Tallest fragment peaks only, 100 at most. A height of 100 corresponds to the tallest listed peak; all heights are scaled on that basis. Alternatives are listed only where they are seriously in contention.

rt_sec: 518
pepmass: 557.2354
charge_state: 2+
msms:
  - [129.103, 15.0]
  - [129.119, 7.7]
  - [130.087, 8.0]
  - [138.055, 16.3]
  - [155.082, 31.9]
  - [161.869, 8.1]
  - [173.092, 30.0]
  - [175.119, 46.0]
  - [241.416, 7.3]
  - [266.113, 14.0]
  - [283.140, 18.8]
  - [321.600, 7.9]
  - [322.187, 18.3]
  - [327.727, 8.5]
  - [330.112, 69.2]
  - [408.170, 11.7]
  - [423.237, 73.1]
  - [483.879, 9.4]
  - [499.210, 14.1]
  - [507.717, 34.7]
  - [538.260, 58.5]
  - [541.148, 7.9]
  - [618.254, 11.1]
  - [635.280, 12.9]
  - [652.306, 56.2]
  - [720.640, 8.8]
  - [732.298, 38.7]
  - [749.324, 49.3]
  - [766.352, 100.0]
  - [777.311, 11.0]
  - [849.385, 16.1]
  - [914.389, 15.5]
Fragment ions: 175.119 y1 +R, 322.187 y2 +F, 423.237 y3 +T, 538.260 y4 +D, 652.306 y5 +N, 766.352 y6 +N, 635.280 y5-NH3, 749.324 y6-NH3, 849.385 y7-CH4SO, 330.112 b3-H2O, 173.092 a2
Suggested sequence: EAM[+15.9949]NNDTFR 99%
Error: +0.5 ppm | Explained intensity: 63% | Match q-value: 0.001 | Source protein: serine-type D-Ala-D-Ala carboxypeptidase (dacF1, Q182I4) | Location: 179-187 | Measured neutral mass: 1112.456 Da | Order not fixed by the main ion series: E1-M3

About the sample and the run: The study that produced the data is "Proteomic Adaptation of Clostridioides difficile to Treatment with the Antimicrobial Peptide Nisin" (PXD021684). Sample species: Clostridioides difficile 630. The sample: strain: 630Δerm; genotype: wild type; material: cells; medium: brain heart infusion; treatment: none (control, before nisin); time: 0 min; extract: membrane fraction; method: Q Exactive, top10 DDA. The peptides result from digestion with trypsin. Tandem mass spectra were obtained by HCD.